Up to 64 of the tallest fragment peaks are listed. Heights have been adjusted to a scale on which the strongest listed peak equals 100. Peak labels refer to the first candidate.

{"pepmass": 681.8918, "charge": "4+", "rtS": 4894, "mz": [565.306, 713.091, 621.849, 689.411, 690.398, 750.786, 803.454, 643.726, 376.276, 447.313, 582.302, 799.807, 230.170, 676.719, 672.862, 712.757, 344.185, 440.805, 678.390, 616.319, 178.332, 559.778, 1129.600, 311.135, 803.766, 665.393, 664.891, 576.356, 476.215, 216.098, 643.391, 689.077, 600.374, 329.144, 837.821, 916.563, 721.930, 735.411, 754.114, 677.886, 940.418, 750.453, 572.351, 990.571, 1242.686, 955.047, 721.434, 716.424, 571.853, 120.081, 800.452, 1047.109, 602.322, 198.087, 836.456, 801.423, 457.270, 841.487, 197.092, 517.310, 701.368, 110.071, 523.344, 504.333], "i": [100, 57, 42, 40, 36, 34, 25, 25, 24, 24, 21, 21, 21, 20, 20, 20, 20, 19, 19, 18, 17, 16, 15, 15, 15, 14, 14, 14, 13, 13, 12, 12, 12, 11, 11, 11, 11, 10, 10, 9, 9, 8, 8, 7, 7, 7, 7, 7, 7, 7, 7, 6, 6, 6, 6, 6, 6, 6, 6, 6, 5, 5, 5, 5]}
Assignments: 376.276 is y1; 523.344 is y2; 440.805 is y3^2; 571.853 is y5^2; 664.891 is y6^2; 721.434 is y7^2; 600.374 is y8^3; 643.391 is y9^3; 689.077 is y10^3; 712.757 is y11^3; 750.453 is y12^3; 329.144 is b3; 476.215 is b4; 197.092 is b2-18; 311.135 is b3-18; 110.071 is imm H; 120.081 is imm F; 230.170 is cleaved tag; 572.351 is y5^2 isotope; 643.726 is y9^3 isotope; 665.393 is y6^2 isotope; 721.930 is y7^2 isotope
Candidate: [+42.0106]-ATNFLAHEK[+229.1629]IWFDK[+229.1629]FK[+229.1629]
How sure: 99%
Cleavages seen: 12 of 15
Protein: Elongation factor 1-delta (EEF1D, P29692)
Taxon: Homo sapiens
Observed mass: 2723.538 Da
Order taken from the database: A1-N3, F12-D13

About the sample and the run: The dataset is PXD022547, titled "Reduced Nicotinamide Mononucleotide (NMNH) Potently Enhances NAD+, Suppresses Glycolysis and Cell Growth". Biological source: Homo sapiens. Sample details: material: cultured cells. Proteolysis was carried out with trypsin. Spectra were acquired by HCD fragmentation; the instrument was Orbitrap Fusion Lumos.